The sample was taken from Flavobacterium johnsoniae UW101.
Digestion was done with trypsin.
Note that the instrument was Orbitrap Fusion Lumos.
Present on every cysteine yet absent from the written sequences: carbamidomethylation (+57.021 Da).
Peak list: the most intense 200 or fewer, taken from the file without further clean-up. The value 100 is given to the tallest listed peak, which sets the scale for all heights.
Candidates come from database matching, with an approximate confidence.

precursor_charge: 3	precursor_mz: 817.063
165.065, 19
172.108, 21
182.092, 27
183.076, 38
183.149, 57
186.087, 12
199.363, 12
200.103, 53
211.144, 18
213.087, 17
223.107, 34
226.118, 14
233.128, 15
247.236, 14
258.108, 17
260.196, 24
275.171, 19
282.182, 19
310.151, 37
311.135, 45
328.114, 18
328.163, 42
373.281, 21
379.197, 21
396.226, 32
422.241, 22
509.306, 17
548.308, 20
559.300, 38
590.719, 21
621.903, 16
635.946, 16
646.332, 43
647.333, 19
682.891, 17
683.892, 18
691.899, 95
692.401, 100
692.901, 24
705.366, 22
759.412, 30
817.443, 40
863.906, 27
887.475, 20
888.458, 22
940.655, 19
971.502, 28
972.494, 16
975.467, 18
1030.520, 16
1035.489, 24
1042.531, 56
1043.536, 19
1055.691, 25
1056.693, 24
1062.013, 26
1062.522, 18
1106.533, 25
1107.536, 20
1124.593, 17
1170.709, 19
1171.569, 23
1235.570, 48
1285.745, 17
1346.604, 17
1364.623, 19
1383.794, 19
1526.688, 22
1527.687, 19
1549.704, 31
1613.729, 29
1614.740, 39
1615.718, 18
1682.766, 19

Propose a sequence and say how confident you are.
{"QAQPIANISYQEAM[Oxidation]ELSHFGAK": "confident"}

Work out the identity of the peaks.
1042.531 → y10-CH4SO
200.103 → b2
1235.570 → y11
311.135 → b3-NH3
646.332 → y6
328.163 → b3
1614.740 → y14 M+1
559.300 → y5
183.076 → b2-NH3
310.151 → b3-H2O
396.226 → int(PIAN)
759.412 → y7
1613.729 → y14
863.906 → y15^2+
182.092 → b2-H2O
1106.533 → y10
1035.489 → y9
1171.569 → y11-CH4SO
1526.688 → y13
705.366 → b7-H2O
888.458 → y8
422.241 → y4
172.108 → a2
1107.536 → y10 M+1
1527.687 → y13 M+1
282.182 → int(PIA)
1043.536 → y10-CH4SO M+1
275.171 → y3
647.333 → y6 M+1
1346.604 → y12-NH3
509.306 → int(PIANI)

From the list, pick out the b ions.
b2 and b3.

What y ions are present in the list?
y3, y4, y5, y6, y7, y8, y9, y10, y11, y13, y14 and y15.

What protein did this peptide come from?
Aspartate kinase (Fjoh_2575, A5FGQ9), residues 241 to 262.

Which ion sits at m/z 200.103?
m/z 200.103 is due to b2, that is, the first 2 residues (QA), charge 1+.